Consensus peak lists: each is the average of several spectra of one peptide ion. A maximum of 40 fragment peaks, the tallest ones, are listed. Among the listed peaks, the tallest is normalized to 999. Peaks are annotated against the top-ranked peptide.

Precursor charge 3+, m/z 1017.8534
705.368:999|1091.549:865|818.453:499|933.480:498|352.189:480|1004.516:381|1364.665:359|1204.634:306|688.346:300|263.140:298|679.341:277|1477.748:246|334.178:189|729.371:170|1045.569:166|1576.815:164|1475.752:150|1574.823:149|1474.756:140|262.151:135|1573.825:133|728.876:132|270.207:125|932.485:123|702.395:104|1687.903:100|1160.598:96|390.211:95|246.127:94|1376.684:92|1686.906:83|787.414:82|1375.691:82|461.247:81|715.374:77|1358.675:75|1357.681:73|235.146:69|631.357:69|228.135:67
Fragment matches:
262.15,y2
390.21,b3
461.25,y4
631.36,b5
688.35,y6-NH3
702.40,b6
705.37,y6
729.37,b13-H2O 2+
818.45,y7
932.49,b8
933.48,y8
1004.52,y9
1045.57,b9
1091.55,y10
1160.60,b10
1204.63,y11
1364.67,y12
1475.75,b13
1477.75,y13
1576.82,y14
1687.90,b15
Suggested sequence: KFNQLATEIDN(+0.98)TVVLC(+57.02)ISADLPFAQSR
Match confidence: 0.99
Chemical formula: C134H215N35O44S | Monoisotopic mass: 3050.5383 Da | Share of listed intensity explained: 69% | Species: Escherichia coli | Stretches of unproven order: K1-N3, Q4-L5, T7-E8, N11-V13, P22-F23, A24-Q25, S26-R27

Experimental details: This sample is of Escherichia coli origin. Fragmentation used: HCD.